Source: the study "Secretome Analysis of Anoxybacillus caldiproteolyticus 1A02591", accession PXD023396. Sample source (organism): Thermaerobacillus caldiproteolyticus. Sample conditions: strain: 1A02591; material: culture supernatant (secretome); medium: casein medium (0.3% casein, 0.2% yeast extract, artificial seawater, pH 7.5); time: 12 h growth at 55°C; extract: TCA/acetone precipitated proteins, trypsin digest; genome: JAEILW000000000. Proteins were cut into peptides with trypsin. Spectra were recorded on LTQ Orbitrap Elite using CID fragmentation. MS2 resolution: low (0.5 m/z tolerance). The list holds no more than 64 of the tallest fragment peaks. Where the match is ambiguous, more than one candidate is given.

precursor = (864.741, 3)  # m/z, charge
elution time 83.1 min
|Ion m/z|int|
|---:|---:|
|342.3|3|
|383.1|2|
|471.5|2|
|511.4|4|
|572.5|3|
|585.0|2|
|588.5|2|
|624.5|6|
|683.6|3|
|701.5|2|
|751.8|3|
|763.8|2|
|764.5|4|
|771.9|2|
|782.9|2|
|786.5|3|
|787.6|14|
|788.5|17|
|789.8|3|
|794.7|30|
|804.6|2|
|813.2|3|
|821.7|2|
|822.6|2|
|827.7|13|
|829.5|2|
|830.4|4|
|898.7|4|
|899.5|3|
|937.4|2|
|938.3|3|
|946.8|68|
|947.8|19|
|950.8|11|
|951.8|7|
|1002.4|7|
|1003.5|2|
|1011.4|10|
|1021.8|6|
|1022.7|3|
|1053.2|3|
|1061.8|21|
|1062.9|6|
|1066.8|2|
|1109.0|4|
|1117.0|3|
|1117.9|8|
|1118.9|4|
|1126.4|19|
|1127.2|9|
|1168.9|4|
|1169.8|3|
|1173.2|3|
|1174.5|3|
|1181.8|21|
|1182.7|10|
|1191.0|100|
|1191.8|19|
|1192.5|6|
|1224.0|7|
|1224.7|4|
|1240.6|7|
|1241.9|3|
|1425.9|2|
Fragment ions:
y5: 624.5
y6: 787.6
y7: 950.8
y8: 1021.8
y9: 1168.9
y14(2+): 829.5
y16(2+): 946.8
y17(2+): 1011.4
y18(2+): 1061.8
y19(2+): 1126.4
y20(2+): 1191.0
b3: 342.3
b4: 471.5
b5: 572.5
b6: 701.5
b9: 1066.8
b14(2+): 786.5
b21(2+): 1224.0
y20-H2O(2+): 1181.8
y7+i: 951.8
y8+i: 1022.7
y9+i: 1169.8
First choice: IVEETEPHMGGEDFAYYLQHVK (99%)
Modifications: none; Molecular formula: C117H170N28O37S; Explained intensity: 57%; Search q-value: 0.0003; Protein: Amidohydrolase (HNR31_001580, A0A7W0C050); Position in protein: 322-343; Precursor neutral mass: 2591.201 Da; Residues whose order the peaks leave open: I1-V2, P7-H8, G10-D13, L18-V21